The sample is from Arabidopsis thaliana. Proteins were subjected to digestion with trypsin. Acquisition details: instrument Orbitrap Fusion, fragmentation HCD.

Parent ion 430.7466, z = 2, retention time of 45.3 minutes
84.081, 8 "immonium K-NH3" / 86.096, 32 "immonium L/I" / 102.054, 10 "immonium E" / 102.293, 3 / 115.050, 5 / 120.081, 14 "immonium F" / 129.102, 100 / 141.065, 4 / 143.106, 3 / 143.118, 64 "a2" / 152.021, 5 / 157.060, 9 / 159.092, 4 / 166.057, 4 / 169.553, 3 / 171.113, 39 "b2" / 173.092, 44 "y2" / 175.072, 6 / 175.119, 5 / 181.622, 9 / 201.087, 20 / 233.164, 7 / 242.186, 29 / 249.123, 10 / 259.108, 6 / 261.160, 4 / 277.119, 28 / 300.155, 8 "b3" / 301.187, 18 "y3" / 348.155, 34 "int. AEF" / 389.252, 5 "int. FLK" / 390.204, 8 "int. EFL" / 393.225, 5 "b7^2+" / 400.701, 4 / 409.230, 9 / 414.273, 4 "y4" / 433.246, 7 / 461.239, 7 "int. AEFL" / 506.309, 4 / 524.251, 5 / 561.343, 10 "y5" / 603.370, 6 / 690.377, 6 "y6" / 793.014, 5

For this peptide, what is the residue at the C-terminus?
Glycine, symbol G.

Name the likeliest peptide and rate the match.
VAEFLKPG
Chance of being right: 99%

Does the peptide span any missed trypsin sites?
No, none.

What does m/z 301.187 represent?
The ion y3 accounts for m/z 301.187: the last 3 residues (KPG), charge 1+.